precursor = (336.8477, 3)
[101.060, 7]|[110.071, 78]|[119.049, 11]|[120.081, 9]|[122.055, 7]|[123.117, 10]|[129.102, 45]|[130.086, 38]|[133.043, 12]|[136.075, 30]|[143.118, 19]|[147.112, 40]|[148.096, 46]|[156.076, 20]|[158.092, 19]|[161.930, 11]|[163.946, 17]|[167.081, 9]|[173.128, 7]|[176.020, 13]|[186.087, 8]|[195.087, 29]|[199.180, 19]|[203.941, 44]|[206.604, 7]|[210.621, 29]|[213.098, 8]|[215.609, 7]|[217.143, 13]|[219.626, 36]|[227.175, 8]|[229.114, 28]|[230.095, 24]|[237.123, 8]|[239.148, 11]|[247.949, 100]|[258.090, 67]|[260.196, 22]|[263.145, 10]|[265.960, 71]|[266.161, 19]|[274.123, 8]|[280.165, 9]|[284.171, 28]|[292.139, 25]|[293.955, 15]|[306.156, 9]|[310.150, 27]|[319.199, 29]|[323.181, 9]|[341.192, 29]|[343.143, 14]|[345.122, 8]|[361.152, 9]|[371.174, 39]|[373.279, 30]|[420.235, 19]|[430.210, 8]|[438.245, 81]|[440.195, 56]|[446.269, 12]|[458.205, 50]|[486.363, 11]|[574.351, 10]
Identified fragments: y1 +K (147.112); y2 +H (284.171); y3 +G (341.192); y4 +P (438.245); y4++ (219.626); b2 +PC(cam) (258.090); b3 +L (371.174); b4 +S (458.205); y1-H2O (129.102); y1-NH3 (130.086); y2-H2O (266.161); y3-H2O (323.181); y4-H2O (420.235); b4-H2O (440.195); a2 (230.095); a4 (430.210); internal PGH (292.139); internal C(cam)LS-H2O (343.143); internal C(cam)LS (361.152); immonium H (110.071); immonium C(cam) (133.043)
Best hit: PC(cam)LSIPGHK
Confidence: high
Could also be: none
Modified residues: carbamidomethylation on C2; Elemental formula: C44H73N13O12S; Monoisotopic mass: 1007.5222 Da; Precursor error: -1.0 ppm; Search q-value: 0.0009; Protein: Isocitrate dehydrogenase [NAD] regulatory subunit A, mitochondrial (idhA, Q55BI2); Order not fixed by the main ion series: P1-C2

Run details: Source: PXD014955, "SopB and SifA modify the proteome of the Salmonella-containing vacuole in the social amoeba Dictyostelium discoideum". Species listed for the study: Dictyostelium discoideum and Salmonella enterica subsp. enterica serovar Typhimurium str. 14028S. Recorded for this sample: fraction: gel slice 7. Digestion of the proteins employed trypsin. Spectra were recorded on Q Exactive using HCD fragmentation.